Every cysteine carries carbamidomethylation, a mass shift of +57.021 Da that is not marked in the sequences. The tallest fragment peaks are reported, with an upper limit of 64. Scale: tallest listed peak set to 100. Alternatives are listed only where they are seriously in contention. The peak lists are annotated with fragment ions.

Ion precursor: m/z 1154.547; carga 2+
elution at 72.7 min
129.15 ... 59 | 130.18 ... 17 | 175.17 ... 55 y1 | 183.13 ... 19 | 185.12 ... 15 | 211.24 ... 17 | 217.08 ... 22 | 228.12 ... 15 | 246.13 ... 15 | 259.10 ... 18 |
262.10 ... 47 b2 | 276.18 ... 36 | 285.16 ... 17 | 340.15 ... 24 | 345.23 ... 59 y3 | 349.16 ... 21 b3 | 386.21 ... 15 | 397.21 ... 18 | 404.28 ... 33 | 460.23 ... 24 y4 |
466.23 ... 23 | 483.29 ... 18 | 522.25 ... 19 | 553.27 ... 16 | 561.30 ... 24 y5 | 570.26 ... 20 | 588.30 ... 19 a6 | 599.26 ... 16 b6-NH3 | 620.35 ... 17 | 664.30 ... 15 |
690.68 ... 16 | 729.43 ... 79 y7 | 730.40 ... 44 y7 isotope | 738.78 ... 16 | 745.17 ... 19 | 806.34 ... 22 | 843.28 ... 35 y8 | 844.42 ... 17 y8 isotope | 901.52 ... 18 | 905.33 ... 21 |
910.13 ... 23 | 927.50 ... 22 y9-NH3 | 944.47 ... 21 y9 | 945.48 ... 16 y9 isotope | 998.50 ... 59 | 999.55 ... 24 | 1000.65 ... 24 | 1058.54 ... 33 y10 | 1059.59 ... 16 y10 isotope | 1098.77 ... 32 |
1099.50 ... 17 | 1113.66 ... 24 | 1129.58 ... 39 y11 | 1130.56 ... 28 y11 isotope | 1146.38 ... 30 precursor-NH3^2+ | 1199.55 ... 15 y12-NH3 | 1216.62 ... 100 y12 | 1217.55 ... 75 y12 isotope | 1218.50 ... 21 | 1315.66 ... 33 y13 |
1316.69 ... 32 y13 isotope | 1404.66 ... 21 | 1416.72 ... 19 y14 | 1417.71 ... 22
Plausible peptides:
1. M[Oxidation]NSGPLEFTVSANTNPATDAVR (confidence 99%)
PTMs: oxidation on M1 | Molecular formula: C96H154N28O36S | Monoisotopic mass: 2307.0801 Da | Explained intensity: 52% | Cleavages seen: 14 of 21 | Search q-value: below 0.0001 | Species: Mycolicibacterium smegmatis | Residues the ladder does not order: M1-N2, G4-F8, P16-A17, A20-V21

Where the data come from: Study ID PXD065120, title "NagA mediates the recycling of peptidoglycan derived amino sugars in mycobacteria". The sample under study is from Mycolicibacterium smegmatis. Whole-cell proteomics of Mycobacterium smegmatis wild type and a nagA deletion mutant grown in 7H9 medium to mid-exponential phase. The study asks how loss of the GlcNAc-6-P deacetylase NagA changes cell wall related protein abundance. The proteins were cleaved with trypsin. Instrument: Orbitrap Fusion. Fragment masses are of low resolution, good to about 0.5 m/z.